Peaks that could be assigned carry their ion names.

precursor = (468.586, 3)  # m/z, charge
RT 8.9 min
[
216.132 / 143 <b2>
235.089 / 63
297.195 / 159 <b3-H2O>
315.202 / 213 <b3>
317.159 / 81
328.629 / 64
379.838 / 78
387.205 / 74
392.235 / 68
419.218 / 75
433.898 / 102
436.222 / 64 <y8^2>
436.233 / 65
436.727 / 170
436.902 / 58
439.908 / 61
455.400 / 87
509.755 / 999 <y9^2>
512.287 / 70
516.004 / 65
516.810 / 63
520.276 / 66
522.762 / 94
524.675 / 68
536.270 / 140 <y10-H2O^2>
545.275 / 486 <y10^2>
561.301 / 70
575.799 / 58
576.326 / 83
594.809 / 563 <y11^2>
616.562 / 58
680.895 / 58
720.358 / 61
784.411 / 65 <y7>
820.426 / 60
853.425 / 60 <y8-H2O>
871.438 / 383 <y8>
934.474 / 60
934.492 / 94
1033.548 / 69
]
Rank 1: SKVAFSAVRSTNH
Confidence in the match: fairly high
Mods: none
Chemical formula: C60H98N20O19
Calculated mass: 1402.7317 Da
Bond coverage: 5 of 12
Protein: Cerebellin-4 (Cbln4, Q8BME9)

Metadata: Sample source (organism): Mus musculus. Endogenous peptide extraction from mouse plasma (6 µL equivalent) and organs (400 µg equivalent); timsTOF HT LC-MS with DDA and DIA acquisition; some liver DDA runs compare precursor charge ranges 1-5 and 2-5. Sample details: material: cerebellum; extract: endogenous peptide extract. The samples were not digested with a protease. The spectra were recorded on timsTOF HT.